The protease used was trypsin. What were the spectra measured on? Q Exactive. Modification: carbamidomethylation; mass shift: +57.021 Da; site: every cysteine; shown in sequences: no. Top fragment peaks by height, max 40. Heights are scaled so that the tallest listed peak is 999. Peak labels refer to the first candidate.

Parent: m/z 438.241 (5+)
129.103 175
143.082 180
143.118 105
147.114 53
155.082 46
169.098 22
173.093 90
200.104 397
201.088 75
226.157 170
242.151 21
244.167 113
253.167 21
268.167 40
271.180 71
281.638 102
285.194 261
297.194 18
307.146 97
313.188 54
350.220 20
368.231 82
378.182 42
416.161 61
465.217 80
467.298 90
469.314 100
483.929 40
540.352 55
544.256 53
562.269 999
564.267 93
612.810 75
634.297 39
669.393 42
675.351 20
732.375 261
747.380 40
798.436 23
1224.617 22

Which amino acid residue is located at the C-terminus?
K = lysine.

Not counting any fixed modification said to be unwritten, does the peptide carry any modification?
None.

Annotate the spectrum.
147.114 is y1, 244.167 is y2, 469.314 is y4, 540.352 is y5, 669.393 is y6, 798.436 is y7, 1224.617 is y11, 612.810 is y11++, 483.929 is y13+++, 271.180 is b3, 368.231 is b4, 467.298 is b5, 129.103 is y1-H2O, 226.157 is y2-H2O, 253.167 is b3-H2O, 350.220 is b4-H2O

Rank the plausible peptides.
1) KAAPVAEAPKPAEEEEAPKPK (confidence 99%)

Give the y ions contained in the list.
y1, y2, y4, y5, y6, y7, y11 and y13.

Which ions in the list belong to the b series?
b3, b4 and b5.